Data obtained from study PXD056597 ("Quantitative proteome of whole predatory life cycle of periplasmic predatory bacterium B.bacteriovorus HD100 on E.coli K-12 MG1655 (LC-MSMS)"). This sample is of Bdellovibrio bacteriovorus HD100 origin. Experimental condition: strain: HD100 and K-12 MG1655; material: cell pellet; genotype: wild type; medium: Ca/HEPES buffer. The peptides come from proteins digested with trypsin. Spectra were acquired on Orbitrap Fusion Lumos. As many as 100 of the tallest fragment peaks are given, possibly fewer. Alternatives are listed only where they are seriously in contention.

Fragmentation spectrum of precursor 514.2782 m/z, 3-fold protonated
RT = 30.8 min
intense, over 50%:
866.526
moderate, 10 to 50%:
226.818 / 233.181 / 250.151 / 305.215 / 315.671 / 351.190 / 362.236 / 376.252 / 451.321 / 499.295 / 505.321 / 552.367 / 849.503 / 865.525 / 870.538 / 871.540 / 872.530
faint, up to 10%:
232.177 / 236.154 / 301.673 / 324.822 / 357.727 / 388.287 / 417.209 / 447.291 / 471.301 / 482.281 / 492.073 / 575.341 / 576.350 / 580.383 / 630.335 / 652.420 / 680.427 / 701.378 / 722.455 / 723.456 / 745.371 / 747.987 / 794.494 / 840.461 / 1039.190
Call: (+304.21)-GHMAC(+57.02)QTK(+304.21) (confidence 99%)
Mods: a TMTpro tag on the N-terminus, carbamidomethylation on C5 and a TMTpro tag on K8
Formula: C52[13C]14H111N15[15N]4O18S2
Bond coverage: 7 of 7
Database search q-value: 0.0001
Source protein: Osmotically inducible protein C (yhfA, Q6ML55)
Residues: 2-9
Species: Bdellovibrio bacteriovorus
Ions assigned: b2+ at 499.295, y1+ at 451.321, b4++ at 351.190, y2+ at 552.367, cleaved tag at 305.215, b3++ at 315.671, b2++ at 250.151, b1+ at 362.236, y3+ at 680.427, a2+ at 471.301, y4+ at 840.461, b3+ at 630.335, b4+ at 701.378